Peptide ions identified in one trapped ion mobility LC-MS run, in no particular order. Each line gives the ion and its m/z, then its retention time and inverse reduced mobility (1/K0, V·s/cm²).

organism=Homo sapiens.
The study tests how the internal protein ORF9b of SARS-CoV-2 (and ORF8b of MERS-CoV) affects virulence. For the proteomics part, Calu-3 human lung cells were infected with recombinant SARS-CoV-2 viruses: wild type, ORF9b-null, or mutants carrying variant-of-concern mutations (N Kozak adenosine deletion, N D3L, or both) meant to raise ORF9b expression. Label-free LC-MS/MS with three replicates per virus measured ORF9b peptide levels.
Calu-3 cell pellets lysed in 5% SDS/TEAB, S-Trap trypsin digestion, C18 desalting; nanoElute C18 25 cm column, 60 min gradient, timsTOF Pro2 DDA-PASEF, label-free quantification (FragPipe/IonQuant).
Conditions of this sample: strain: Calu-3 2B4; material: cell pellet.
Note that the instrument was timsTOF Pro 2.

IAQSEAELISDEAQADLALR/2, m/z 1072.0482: 45.4 min, 1/K0 1.222
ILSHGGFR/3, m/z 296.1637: 13.2 min, 1/K0 0.714
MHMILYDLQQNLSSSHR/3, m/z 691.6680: 39.5 min, 1/K0 0.928
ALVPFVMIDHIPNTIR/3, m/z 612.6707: 48.7 min, 1/K0 0.868
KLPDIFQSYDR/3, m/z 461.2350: 37.2 min, 1/K0 0.754
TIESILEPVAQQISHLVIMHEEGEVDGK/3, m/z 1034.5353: 54.7 min, 1/K0 1.174
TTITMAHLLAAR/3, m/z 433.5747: 34.1 min, 1/K0 0.795
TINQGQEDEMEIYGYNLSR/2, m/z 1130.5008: 39.6 min, 1/K0 1.218
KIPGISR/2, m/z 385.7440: 13.7 min, 1/K0 0.753
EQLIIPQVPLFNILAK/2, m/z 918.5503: 56.7 min, 1/K0 1.141
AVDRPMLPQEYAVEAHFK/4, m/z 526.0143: 35.5 min, 1/K0 0.834
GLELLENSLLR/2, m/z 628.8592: 47.2 min, 1/K0 0.941
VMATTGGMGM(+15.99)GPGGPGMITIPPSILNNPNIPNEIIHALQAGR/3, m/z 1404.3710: 56.0 min, 1/K0 1.226
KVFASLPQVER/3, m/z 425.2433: 28.0 min, 1/K0 0.733
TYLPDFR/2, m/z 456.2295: 33.4 min, 1/K0 0.820
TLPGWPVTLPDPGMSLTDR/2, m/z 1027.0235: 51.6 min, 1/K0 1.197
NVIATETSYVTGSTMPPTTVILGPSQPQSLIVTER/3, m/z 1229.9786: 50.7 min, 1/K0 1.187
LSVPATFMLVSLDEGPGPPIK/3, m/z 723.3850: 53.6 min, 1/K0 0.950
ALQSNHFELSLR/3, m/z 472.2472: 31.6 min, 1/K0 0.808
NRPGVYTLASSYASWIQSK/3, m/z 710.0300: 43.3 min, 1/K0 1.017
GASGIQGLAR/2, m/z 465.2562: 19.0 min, 1/K0 0.797
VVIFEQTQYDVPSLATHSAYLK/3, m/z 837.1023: 43.8 min, 1/K0 1.052
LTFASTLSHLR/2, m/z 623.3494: 35.1 min, 1/K0 0.973
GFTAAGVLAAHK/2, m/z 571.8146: 25.6 min, 1/K0 0.946
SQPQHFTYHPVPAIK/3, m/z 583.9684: 23.1 min, 1/K0 0.897
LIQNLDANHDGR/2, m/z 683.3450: 17.1 min, 1/K0 0.991
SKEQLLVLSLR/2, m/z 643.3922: 37.0 min, 1/K0 0.976
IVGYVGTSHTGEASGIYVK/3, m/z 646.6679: 28.8 min, 1/K0 0.901
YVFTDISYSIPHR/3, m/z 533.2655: 39.4 min, 1/K0 0.823
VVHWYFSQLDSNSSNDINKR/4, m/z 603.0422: 35.0 min, 1/K0 0.883
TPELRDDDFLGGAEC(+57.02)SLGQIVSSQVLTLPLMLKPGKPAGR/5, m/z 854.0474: 54.6 min, 1/K0 1.014
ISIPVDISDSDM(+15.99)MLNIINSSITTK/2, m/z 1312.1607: 54.1 min, 1/K0 1.352
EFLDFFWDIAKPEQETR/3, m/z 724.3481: 53.4 min, 1/K0 0.857
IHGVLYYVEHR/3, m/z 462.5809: 29.0 min, 1/K0 0.775
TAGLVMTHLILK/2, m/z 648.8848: 38.4 min, 1/K0 1.001
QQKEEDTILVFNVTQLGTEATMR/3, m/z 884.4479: 47.2 min, 1/K0 1.022
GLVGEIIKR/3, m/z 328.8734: 26.4 min, 1/K0 0.727
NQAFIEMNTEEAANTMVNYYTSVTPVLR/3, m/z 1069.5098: 53.0 min, 1/K0 1.090
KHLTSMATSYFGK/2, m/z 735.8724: 21.9 min, 1/K0 1.011
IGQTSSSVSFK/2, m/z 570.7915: 19.9 min, 1/K0 0.879
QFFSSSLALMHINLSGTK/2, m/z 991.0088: 46.9 min, 1/K0 1.250
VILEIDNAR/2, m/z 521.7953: 31.2 min, 1/K0 0.877
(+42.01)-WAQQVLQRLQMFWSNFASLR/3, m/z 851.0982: 52.4 min, 1/K0 1.056
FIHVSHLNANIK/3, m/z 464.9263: 23.1 min, 1/K0 0.846
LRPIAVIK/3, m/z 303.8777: 22.4 min, 1/K0 0.702
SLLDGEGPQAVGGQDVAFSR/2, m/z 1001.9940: 40.5 min, 1/K0 1.154
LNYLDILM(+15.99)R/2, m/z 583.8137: 44.6 min, 1/K0 0.888
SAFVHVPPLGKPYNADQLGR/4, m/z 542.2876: 35.6 min, 1/K0 0.869
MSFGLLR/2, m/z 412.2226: 38.1 min, 1/K0 0.776
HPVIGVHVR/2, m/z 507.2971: 13.9 min, 1/K0 0.854
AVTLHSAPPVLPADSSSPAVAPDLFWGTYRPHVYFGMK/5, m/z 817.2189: 48.1 min, 1/K0 1.062